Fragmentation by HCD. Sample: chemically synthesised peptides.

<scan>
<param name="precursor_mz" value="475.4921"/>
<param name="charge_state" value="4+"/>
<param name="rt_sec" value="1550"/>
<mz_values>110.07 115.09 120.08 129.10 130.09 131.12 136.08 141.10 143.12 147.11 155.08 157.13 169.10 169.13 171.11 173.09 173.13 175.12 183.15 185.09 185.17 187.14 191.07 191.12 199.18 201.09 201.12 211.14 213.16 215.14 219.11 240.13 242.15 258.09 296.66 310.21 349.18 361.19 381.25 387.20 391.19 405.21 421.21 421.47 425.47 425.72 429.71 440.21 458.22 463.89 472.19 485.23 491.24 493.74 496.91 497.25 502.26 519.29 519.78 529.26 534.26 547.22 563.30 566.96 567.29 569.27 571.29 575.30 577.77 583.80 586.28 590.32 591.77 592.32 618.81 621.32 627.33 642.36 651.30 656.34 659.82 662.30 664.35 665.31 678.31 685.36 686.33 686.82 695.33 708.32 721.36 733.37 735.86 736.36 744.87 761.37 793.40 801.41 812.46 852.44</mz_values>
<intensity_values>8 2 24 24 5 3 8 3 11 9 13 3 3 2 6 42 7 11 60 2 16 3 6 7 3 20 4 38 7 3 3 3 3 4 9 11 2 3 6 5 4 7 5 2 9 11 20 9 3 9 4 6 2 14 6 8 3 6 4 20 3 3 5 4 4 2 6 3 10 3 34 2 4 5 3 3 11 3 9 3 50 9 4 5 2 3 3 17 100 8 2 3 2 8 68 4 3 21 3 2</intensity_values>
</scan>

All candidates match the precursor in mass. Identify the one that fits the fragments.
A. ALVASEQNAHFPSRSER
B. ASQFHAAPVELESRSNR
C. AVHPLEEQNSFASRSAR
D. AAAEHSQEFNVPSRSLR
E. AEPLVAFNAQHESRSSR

Option: E; peptide: AEPLVAFNAQHESRSSR. Matched b and y ions by option: 2 for A, 2 for B, 2 for C, 1 for D and 21 for E.

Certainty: almost certain
Peak labels:
m/z 110.07: immonium H
m/z 120.08: immonium F
m/z 143.12: int. VA-28
m/z 169.10: y(4)^3+
m/z 171.11: int. VA
m/z 173.09: a(2)
m/z 175.12: y(1)
m/z 183.15: int. PL-28
m/z 185.17: int. LV-28
m/z 191.12: int. AF-28
m/z 201.09: b(2)
m/z 211.14: int. PL
m/z 213.16: int. LV
m/z 219.11: int. AF
m/z 296.66: y(5)^2+
m/z 310.21: int. PLV
m/z 349.18: y(3)
m/z 361.19: y(6)^2+
m/z 381.25: int. PLVA
m/z 391.19: y(10)^3+
m/z 425.47: y(15)^4+
m/z 425.72: y(15)^4+ 13C
m/z 429.71: y(7)^2+
m/z 440.21: y(11)^3+
m/z 463.89: y(12)^3+
m/z 485.23: y(8)-17^2+
m/z 493.74: y(8)^2+
m/z 496.91: y(13)^3+
m/z 497.25: y(13)^3+ 13C
m/z 529.26: y(9)^2+
m/z 566.96: y(15)^3+
m/z 567.29: y(15)^3+ 13C
m/z 577.77: y(10)-17^2+
m/z 586.28: y(10)^2+
m/z 592.32: y(5)
m/z 651.30: y(11)-17^2+
m/z 659.82: y(11)^2+
m/z 686.33: y(12)-18^2+
m/z 686.82: y(12)-17^2+
m/z 695.33: y(12)^2+
m/z 721.36: y(6)
m/z 735.86: y(13)-18^2+
m/z 736.36: y(13)-17^2+
m/z 744.87: y(13)^2+
m/z 801.41: y(14)^2+